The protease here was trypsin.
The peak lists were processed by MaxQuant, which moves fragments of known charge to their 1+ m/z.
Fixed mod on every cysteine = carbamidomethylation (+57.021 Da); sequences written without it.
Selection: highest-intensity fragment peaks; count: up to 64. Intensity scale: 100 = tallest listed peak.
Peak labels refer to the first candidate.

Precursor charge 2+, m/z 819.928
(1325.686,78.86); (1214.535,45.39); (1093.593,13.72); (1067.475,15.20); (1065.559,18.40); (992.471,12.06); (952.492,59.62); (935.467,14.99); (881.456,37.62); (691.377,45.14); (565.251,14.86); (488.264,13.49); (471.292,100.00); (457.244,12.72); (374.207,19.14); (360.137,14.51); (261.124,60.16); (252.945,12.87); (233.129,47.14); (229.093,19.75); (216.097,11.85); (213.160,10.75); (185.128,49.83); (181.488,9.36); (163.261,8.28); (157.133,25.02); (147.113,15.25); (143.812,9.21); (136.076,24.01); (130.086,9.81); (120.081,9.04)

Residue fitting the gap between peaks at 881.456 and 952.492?
Taking the difference yields 71.036, in agreement with alanine (A), residue mass 71.037.

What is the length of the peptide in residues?
The peptide is 14 residues long.

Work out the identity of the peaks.
y1 at 147.113, y4 at 471.292, y6 at 691.377, y7 at 881.456, y8 at 952.492, y9 at 1065.559, y11 at 1325.686, b2 at 185.128, y1-NH3 at 130.086, y8-NH3 at 935.467, a2 at 157.133, int PY-CO at 233.129, int PY at 261.124, int PYI at 374.207, immonium Y at 136.076

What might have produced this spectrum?
IAEPYIAW[Trp->Kynurenin]GYPNLK, probable